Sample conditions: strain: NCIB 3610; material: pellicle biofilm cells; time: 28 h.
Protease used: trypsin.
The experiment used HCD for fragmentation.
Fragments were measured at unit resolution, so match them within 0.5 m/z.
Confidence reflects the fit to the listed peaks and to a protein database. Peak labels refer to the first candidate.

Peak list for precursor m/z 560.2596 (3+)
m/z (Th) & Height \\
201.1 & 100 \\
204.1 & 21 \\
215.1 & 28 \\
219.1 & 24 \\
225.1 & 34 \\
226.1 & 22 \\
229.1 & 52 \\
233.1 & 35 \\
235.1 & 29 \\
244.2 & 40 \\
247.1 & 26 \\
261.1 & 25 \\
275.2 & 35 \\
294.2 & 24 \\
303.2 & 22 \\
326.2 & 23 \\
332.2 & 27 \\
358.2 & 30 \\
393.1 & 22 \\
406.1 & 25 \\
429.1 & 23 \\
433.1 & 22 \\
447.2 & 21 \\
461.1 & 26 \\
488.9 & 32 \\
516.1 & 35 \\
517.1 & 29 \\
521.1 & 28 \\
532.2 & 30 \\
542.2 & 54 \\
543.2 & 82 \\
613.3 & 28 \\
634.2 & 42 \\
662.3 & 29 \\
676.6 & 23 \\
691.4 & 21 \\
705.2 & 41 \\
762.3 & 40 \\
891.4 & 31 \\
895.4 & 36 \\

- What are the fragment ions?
  204.1 y(2) | 406.1 y(4) | 521.1 y(5) | 261.1 y(5)++ | 634.2 y(6) | 705.2 y(7) | 219.1 b(2) | 332.2 b(3) | 433.1 b(4)

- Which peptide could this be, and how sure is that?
  SMITASYGYALDSDGK (confidence 0.99)

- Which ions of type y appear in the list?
  y2, y4, y5, y6 and y7.

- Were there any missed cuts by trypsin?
  Missed sites: 0.

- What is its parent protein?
  Uncharacterized protein YqjE (yqjE, P54542), residues 152 to 167.